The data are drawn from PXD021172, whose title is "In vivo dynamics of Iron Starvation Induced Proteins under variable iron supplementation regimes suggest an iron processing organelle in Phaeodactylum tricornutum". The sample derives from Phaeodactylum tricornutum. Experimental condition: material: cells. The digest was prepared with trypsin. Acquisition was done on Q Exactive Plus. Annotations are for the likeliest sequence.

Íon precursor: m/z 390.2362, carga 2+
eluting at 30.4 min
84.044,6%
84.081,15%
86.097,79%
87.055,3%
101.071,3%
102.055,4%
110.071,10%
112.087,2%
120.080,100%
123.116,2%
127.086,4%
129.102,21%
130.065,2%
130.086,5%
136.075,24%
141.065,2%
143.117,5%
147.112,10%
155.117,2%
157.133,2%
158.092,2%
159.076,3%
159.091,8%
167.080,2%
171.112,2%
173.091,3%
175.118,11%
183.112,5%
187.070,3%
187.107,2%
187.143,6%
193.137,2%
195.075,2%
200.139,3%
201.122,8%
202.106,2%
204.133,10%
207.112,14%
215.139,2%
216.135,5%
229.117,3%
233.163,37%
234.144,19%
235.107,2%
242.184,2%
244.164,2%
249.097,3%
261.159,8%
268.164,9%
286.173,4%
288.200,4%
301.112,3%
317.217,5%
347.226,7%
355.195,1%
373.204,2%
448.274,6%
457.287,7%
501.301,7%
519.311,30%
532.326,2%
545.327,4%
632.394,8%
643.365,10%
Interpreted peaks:
147.112,y1 +K
234.144,y2 +S
347.226,y3 +L
448.274,y4 +T
519.311,y5 +A
632.394,y6 +L
261.159,b2 +FL
129.102,y1-H2O
130.086,y1-NH3
216.135,y2-H2O
501.301,y5-H2O
233.163,a2
173.091,internal AT
183.112,internal LS-H2O
187.143,internal TL-CO
201.122,internal LS
215.139,internal TL
268.164,internal LAT-H2O
286.173,internal LAT
373.204,internal ATLS
84.081,imm(K-NH3)
86.097,imm(L/I)
120.080,imm(F)
Matches:
#1 FLATLSK (0.99)
Elemental formula: C37H62N8O10
Backbone bonds with an ion: 6 of 6
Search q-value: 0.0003
Taxon: Phaeodactylum tricornutum
Measured neutral mass: 778.458 Da
Order taken from the database: none